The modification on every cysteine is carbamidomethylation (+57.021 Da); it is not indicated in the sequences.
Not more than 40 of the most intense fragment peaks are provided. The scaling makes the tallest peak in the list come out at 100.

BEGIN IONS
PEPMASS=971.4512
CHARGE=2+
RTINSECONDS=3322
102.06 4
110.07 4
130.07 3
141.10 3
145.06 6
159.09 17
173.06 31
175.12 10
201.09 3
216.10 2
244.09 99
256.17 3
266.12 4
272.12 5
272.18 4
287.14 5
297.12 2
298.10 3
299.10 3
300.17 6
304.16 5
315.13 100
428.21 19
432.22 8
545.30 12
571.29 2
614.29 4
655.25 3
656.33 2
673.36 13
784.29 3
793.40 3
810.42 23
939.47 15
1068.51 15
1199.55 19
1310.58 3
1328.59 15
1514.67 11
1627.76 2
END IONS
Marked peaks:
| m/z | ion |
|---|---|
| 175.12 | y1 +R |
| 304.16 | y2 +E |
| 432.22 | y3 +Q |
| 545.30 | y4 +L |
| 673.36 | y5 +Q |
| 810.42 | y6 +H |
| 939.47 | y7 +E |
| 1068.51 | y8 +E |
| 1199.55 | y9 +M |
| 1328.59 | y10 +E |
| 1514.67 | y11 +W |
| 1627.76 | y12 +L |
| 173.06 | b1 +[Carbamyl]-E |
| 244.09 | b2 +A |
| 315.13 | b3 +A |
| 428.21 | b4 +L |
| 614.29 | b5 +W |
| 656.33 | y5-NH3 |
| 793.40 | y6-NH3 |
| 1310.58 | y10-H2O |
| 297.12 | b3-H2O |
| 145.06 | a1 |
| 216.10 | a2 |
| 287.14 | a3 |
| 256.17 | internal-AAL |
| 266.12 | internal-HQ |
| 272.18 | internal-LW-CO |
| 300.17 | internal-LW |
| 102.06 | E immonium |
| 110.07 | H immonium |
| 159.09 | W immonium |
Match: [Carbamyl]-EAALWEMEEHQLQER
Certainty: 0.90
Could also be: n/a
Monoisotopic mass: 1940.8687 Da; Precursor error: +9.9 ppm; Intensity explained: 94%; Backbone bonds with an ion: 14 of 14; From protein: Serine/threonine-protein kinase 10 (STK10, O94804); Location: 740-754; Precursor neutral mass: 1940.888 Da

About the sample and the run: The analysed material came from Homo sapiens. Proteins were cut into peptides with trypsin. The fragmentation method was HCD.